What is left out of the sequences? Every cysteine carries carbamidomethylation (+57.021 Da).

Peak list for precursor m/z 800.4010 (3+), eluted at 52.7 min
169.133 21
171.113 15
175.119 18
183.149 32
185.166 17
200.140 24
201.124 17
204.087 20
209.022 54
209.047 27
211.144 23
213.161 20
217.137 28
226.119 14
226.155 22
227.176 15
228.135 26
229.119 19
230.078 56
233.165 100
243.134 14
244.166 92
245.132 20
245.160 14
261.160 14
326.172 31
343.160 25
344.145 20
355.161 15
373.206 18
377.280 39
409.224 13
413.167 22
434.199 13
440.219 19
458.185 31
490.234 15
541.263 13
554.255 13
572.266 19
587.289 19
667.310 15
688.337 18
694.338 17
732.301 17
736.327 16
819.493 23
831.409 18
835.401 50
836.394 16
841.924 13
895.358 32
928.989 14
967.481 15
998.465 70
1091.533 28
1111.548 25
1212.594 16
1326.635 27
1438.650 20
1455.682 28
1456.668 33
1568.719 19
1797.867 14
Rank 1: FINDLDIIENTIYFTHSSTR (almost certain)
Modifications: none; Calculated mass: 2398.1805 Da; Precursor error: +0.3 ppm; Bonds covered: 12 of 19; Organism: Trichuris suis; Observed mass: 2398.181 Da; Order taken from the database: F1-I2, N3-D4, L5-I7, H16-T19
Explained peaks: 233.17 = a2+; 998.47 = y8+; 835.40 = y7+; 458.19 = internal NDLD; 1455.68 = y12+; 1326.64 = y11+; 1111.55 = y9+; 343.16 = internal IND; 1438.65 = y12-NH3+; 344.15 = internal DLD; 587.29 = y5+; 688.34 = y6+; 831.41 = b7+; 175.12 = y1+; 1212.59 = y10+; 490.23 = b4+; 261.16 = b2+

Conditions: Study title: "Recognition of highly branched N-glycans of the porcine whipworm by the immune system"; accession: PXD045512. In terms of species, the sample is from Trichuris suis. The protease used was trypsin. The data come from Q Exactive.